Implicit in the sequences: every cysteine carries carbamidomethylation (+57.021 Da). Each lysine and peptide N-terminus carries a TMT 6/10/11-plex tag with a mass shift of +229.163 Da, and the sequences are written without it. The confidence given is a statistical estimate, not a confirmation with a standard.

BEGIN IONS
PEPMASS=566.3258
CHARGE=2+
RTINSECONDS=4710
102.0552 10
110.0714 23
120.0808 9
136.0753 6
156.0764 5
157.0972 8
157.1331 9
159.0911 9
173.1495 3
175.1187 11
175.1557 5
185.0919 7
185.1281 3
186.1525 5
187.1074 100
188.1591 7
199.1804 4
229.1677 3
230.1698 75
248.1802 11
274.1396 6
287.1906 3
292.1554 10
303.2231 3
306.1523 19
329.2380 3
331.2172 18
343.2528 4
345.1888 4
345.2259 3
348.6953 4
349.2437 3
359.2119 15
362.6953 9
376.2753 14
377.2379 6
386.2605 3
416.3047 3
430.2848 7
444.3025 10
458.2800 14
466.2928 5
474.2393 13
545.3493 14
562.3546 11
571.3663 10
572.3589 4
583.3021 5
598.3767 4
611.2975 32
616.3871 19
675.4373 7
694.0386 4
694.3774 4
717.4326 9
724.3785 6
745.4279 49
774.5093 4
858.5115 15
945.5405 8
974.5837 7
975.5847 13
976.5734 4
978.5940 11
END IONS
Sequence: TITAELSPA (prob. 0.99)
PTMs: only the fixed ones | Molecular formula: C47[13C]4H87N10[15N]O17 | Theoretical neutral mass: 1130.6386 Da | Error: -1.4 ppm | Share of listed intensity explained: 47% | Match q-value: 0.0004 | Protein: Secretoglobin family 2A member 2 (F6RVI6)
Ion assignments: 102.0552 imm(E) | 187.1074 y2+ | 230.1698 whole tag | 274.1396 y3+ | 303.2231 a1+ | 331.2172 b1+ | 416.3047 a2+ | 444.3025 b2+ | 545.3493 b3+ | 598.3767 b4-H2O+ | 616.3871 b4+ | 717.4326 a5+ | 745.4279 b5+ | 858.5115 b6+ | 945.5405 b7+

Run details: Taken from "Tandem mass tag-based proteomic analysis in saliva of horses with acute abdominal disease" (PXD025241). The specimen is from Equus caballus. Conditions of this sample: material: saliva; mixed conditions: acute abdominal disease and healthy horses with pooled internal standard. Protease for the digest: trypsin. Run on Q Exactive Plus.